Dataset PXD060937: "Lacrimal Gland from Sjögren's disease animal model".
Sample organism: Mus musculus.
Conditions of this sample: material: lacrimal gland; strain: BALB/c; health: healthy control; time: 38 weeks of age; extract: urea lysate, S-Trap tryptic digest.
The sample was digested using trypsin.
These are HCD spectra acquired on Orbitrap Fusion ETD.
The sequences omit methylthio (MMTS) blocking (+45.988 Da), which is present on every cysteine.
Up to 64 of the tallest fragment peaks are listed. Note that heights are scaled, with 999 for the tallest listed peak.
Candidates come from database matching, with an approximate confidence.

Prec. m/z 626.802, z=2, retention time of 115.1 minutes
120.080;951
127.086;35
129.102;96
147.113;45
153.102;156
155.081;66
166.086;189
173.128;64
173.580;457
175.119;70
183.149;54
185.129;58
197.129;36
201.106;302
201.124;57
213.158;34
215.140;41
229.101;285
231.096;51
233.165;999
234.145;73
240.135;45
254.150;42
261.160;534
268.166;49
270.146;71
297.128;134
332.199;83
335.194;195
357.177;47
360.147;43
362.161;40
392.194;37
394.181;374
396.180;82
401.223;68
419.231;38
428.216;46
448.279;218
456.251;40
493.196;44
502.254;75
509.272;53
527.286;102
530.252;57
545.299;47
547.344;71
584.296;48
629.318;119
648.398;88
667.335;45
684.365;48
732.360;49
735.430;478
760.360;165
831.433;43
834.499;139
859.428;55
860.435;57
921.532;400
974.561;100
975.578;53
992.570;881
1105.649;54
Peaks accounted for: y1 +F (166.086); y2 +M (297.128); y3 +P (394.181); b2 +GP (155.081); b3 +L (268.166); b5 +CL (530.252); b6 +V (629.318); b7 +M (760.360); b8 +V (859.428); a2 (127.086); a5 (502.254); a7 (732.360); a8 (831.433); internal CLV (362.161); internal CLVM (493.196); imm F (120.080); b8 13C (860.435)
Potential peptides:
1) GPLCLVMVPMF | firm, 99%
Theoretical neutral mass: 1251.5888 Da | Explained intensity: 26% | Backbone bonds with an ion: 8 of 10 | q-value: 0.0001 | From protein: Lacrein (Gm1553, Q66VB7) | Observed mass: 1251.589 Da | Residues the ladder does not order: G1-P2, C4-L5
Probably co-isolated: FLASVSTVLTSK, 2+, precursor 626.86. Ions: y1 (147.113); y2 (234.145); b2 (261.160); b3 (332.199); y3 (335.194); b4 (419.231); y4 (448.279); y5 (547.344); y6 (648.398); y7 (735.430); y8 (834.499); y9 (921.532); y10 (992.570); y11 (1105.649)